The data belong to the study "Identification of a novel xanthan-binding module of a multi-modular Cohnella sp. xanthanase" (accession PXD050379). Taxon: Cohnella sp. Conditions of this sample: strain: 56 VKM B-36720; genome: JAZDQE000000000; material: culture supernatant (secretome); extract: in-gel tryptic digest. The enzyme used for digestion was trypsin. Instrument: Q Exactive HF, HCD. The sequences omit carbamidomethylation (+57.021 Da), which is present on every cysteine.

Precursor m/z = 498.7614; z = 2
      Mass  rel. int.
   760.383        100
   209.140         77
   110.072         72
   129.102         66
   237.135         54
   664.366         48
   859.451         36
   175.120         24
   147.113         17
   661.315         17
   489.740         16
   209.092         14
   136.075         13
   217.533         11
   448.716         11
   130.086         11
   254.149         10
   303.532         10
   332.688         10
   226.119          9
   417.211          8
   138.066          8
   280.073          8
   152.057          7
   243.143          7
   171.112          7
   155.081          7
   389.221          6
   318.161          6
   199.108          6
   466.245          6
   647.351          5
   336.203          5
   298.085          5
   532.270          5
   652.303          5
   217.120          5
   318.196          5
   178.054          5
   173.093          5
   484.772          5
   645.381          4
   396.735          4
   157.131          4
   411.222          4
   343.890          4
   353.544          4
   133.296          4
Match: HVVEEIDR
Match probability: 99%
Other contenders: none close
Chemical formula: C42H69N13O15 | Theoretical neutral mass: 995.5036 Da | Error: +4.7 ppm | Backbone bonds with an ion: 5 of 7 | Observed mass: 995.508 Da | Order not fixed by the main ion series: E5-D7
Ion assignments: 175.120 y1 | 532.270 y4 | 661.315 y5 | 760.383 y6 | 859.451 y7 | 237.135 b2 | 336.203 b3 | 318.196 b3-H2O | 209.140 a2 | 110.072 imm(H)